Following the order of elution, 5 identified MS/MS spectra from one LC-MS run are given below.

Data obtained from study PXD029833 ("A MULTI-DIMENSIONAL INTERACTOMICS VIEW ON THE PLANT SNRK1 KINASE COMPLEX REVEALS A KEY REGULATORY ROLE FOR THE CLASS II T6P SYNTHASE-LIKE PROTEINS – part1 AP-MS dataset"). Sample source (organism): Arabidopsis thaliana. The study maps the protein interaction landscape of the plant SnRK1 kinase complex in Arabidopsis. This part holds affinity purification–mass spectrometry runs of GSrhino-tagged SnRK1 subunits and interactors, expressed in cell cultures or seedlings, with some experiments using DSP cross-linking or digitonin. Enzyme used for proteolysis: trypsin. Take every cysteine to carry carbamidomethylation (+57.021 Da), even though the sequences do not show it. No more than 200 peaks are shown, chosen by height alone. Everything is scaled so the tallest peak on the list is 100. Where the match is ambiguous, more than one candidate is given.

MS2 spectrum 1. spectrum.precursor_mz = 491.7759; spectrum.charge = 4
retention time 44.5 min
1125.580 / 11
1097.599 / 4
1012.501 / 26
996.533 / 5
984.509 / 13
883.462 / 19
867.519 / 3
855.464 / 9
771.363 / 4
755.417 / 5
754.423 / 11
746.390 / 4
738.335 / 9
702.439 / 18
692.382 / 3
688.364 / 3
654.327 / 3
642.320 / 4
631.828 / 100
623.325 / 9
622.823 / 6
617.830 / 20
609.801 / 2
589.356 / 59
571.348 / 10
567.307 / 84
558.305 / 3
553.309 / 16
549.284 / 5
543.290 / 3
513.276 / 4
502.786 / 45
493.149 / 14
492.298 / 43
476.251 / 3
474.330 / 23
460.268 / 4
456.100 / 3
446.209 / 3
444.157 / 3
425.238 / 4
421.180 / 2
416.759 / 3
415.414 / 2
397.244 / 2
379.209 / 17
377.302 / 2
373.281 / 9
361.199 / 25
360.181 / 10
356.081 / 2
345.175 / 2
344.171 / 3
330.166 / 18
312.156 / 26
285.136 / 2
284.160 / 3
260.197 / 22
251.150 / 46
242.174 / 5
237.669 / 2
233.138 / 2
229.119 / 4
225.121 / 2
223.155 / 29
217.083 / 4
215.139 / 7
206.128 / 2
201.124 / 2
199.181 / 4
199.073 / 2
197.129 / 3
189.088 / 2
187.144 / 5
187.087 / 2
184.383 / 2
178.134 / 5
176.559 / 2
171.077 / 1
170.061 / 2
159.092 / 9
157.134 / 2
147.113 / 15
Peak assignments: 147.113 = y1; 187.144 = y3²⁺; 189.088 = DT-CO internal; 197.129 = TL-H2O internal; 199.073 = DT-H2O internal; 201.124 = LD-CO internal; 215.139 = TL internal; 217.083 = DT internal; 223.155 = a2; 229.119 = LD internal; 233.138 = b2-H2O; 237.669 = y4²⁺; 251.150 = b2; 260.197 = y2; 312.156 = LDT-H2O internal; 330.166 = LDT internal; 361.199 = b3-H2O; 373.281 = y3; 379.209 = b3; 416.759 = b7²⁺; 474.330 = y4; 502.786 = b9²⁺; 558.305 = b10-H2O²⁺; 567.307 = b10²⁺; 571.348 = y5-H2O; 589.356 = y5; 622.823 = b11-H2O²⁺; 623.325 = b11-H2O²⁺ 13C; 631.828 = b11²⁺; 688.364 = b12²⁺; 692.382 = y12-H2O²⁺; 702.439 = y6
What it could be: {"HLQLAIRGDEELDTLIK": "99%"}

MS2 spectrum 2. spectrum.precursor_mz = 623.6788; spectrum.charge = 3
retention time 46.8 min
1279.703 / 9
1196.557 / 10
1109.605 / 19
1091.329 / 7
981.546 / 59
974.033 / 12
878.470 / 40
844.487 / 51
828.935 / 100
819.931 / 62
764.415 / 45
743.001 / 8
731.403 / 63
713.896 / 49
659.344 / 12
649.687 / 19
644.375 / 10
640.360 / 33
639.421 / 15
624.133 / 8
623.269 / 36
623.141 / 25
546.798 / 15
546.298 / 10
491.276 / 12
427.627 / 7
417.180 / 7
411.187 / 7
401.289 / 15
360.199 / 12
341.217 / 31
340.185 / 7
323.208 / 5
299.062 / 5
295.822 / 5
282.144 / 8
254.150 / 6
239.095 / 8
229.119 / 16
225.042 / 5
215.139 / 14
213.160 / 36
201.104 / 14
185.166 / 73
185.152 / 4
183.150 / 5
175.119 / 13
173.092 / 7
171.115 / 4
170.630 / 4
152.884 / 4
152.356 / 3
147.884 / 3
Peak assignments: 175.119 = y1; 185.166 = a2; 213.160 = b2; 229.119 = VE internal; 401.289 = y3; 491.276 = y9²⁺; 546.298 = y10-H2O²⁺; 546.798 = y10-NH3²⁺; 640.360 = y12²⁺; 644.375 = y6; 713.896 = y13²⁺; 731.403 = y7; 764.415 = y14²⁺; 819.931 = y15-H2O²⁺; 828.935 = y15²⁺; 844.487 = y8; 878.470 = y16²⁺; 981.546 = y9; 1109.605 = y10; 1279.703 = y12
What it could be: {"IVETFGLQHLSAGDLLR": "99%"}

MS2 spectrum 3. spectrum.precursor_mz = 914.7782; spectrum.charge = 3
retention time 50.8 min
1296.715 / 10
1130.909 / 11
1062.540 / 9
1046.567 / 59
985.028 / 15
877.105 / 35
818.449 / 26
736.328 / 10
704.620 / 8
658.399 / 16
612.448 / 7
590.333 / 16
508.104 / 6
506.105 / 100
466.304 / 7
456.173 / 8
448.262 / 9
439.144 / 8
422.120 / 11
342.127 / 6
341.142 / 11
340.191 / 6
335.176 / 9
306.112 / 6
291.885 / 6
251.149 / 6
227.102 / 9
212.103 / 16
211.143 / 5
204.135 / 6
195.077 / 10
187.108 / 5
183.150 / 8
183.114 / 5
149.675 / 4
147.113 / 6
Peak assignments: 147.113 = y1; 183.150 = LP-CO internal; 187.108 = y2-NH3; 195.077 = b2-NH3; 204.135 = y2; 211.143 = LP internal; 212.103 = b2; 227.102 = PE internal; 251.149 = IH internal; 335.176 = y3; 341.142 = b3; 439.144 = b4-NH3; 448.262 = y4; 456.173 = b4; 590.333 = PEIHL internal; 658.399 = y6; 818.449 = y14²⁺; 1046.567 = y9; 1296.715 = y11
What it could be: {"NPEDFGDGGAFPEIHLPQYPLLMGK": "90%"}

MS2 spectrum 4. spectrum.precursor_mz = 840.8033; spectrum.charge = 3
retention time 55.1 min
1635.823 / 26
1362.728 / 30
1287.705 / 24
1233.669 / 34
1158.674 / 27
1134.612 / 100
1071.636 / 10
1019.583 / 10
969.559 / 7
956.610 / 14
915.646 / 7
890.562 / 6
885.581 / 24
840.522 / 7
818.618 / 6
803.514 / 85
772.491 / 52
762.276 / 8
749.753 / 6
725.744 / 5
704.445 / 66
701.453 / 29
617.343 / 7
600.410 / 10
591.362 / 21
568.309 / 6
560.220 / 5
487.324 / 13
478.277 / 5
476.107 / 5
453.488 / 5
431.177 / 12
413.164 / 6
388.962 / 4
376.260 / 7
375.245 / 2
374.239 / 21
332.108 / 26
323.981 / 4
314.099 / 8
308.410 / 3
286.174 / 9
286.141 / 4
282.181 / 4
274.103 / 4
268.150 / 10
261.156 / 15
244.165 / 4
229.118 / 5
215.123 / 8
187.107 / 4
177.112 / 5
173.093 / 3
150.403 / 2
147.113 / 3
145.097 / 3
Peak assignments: 145.097 = AT-CO internal; 147.113 = y1; 173.093 = AT internal; 187.107 = VS internal; 229.118 = VE internal; 244.165 = y4²⁺; 261.156 = y2; 274.103 = SDA internal; 286.174 = LAT internal; 314.099 = SED-H2O internal; 332.108 = SED internal; 374.239 = y3; 375.245 = y3 13C; 431.177 = VSED internal; 478.277 = b4; 487.324 = y4; 591.362 = b5; 600.410 = y5; 617.343 = b11²⁺; 701.453 = y6; 704.445 = b6; 772.491 = y7; 803.514 = b7; 885.581 = y8; 956.610 = y9; 1019.583 = b9; 1071.636 = y10; 1134.612 = b10; 1158.674 = y11; 1233.669 = b11; 1287.705 = y12; 1362.728 = b12; 1635.823 = b15
What it could be: {"(-17.03)-QRPLLIVSEDVESDALATLILNK": "99%"}

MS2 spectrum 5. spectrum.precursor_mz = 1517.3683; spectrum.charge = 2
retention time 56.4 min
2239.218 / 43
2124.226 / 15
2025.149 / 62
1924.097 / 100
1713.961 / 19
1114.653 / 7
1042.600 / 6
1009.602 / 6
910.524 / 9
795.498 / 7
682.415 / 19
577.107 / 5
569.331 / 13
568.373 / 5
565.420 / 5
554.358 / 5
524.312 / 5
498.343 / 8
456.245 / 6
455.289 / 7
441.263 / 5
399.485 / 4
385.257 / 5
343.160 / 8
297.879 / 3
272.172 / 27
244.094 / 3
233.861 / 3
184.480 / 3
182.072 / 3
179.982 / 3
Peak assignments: 244.094 = QD internal; 272.172 = y2; 343.160 = b3; 385.257 = y3; 455.289 = DLLL internal; 456.245 = b4; 498.343 = y4; 569.331 = b5; 682.415 = b6; 795.498 = b7; 910.524 = b8; 1009.602 = b9; 1042.600 = y10; 1713.961 = y17; 1924.097 = y19; 2025.149 = y20; 2124.226 = y21; 2239.218 = y22
What it could be: {"VQDLLLLDVTPLSLGLETAGGVMTVLIPR": "90%"}